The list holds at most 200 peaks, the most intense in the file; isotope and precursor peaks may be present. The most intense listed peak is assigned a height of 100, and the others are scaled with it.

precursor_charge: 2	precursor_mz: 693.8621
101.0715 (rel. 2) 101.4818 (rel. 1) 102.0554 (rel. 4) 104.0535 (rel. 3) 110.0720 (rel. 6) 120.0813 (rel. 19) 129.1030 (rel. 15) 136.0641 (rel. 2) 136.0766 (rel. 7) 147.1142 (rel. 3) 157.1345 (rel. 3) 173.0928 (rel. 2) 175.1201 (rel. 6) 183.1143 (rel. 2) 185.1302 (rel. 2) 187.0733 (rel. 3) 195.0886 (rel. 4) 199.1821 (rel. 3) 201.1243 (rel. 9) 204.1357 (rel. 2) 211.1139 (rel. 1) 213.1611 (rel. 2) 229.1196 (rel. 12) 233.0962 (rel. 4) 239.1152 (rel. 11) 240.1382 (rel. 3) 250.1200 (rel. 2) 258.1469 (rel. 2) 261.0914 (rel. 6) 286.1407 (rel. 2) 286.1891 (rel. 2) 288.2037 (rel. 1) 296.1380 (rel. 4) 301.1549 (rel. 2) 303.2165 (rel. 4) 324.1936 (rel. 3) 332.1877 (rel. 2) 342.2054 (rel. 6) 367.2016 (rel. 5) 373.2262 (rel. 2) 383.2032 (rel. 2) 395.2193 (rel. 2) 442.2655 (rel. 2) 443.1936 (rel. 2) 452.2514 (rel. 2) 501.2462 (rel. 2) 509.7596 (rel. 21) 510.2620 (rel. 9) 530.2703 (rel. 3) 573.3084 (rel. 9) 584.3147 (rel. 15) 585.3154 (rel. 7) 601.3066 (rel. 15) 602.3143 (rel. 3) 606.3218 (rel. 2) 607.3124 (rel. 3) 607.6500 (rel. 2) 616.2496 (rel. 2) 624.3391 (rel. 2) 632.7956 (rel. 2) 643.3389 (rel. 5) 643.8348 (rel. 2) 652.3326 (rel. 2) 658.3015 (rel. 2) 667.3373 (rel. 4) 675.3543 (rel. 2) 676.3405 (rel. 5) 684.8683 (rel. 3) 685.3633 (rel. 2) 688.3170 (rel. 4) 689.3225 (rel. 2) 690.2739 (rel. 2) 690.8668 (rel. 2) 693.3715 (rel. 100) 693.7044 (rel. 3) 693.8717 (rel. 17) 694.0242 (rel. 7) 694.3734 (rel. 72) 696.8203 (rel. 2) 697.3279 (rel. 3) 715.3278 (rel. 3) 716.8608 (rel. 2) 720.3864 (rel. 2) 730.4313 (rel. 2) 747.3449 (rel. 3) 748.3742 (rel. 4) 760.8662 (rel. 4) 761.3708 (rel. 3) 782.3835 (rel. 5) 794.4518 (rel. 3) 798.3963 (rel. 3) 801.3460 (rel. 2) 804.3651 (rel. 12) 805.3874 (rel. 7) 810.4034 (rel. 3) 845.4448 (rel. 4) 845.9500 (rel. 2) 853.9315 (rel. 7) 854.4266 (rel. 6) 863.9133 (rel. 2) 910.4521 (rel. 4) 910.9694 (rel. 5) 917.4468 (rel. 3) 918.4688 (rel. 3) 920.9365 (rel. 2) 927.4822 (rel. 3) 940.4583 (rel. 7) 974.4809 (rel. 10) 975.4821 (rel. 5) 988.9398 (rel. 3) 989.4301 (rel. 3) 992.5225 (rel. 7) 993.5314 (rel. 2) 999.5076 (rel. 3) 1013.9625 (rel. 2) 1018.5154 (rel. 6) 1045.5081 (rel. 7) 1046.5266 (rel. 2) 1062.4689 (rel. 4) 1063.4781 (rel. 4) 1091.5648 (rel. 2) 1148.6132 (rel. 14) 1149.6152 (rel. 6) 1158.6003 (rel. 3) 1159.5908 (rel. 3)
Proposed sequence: THGVFDLNTLNR
Chance of being right: 99%
Other contenders: none
Modified residues: none; Calculated mass: 1385.7052 Da; Intensity explained: 13%; Backbone bonds with an ion: 7 of 11; Source protein: Glycosyl transferase (DEACI_0993, A0A8S0X3S9); Order taken from the database: L7-N11
Peak labels: 120.0813 imm. F | 1148.6132 y10 | 239.1152 b2 | 992.5225 y8 | 175.1201 y1 | 110.0720 imm. H | 1149.6152 y10+i | 643.3389 y11^2 | 845.4448 y7 | 296.1380 b3 | 993.5314 y8+i | 730.4313 y6 | 643.8348 y11^2+i
Likely co-fragmented peptide: SRATNAFGENYMETHNDVLEKYGK (4+, m/z 694.33): 147.1142 y1 | 204.1357 y2 | 367.2016 y3 | 530.2703 b5 | 601.3066 b6 | 624.3391 y5 | 748.3742 b7

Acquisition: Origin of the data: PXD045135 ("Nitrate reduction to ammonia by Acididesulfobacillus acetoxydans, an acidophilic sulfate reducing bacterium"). Source organism: Acididesulfobacillus acetoxydans. Experimental condition: strain: DSM 29876; material: cells; medium: anoxic basal medium with glycerol and yeast extract; time: mid-exponential phase; treatment: sulfate as electron acceptor (20 mM sulfate). The proteins had been digested by trypsin. Spectra were recorded on Orbitrap Exploris 480 using HCD fragmentation.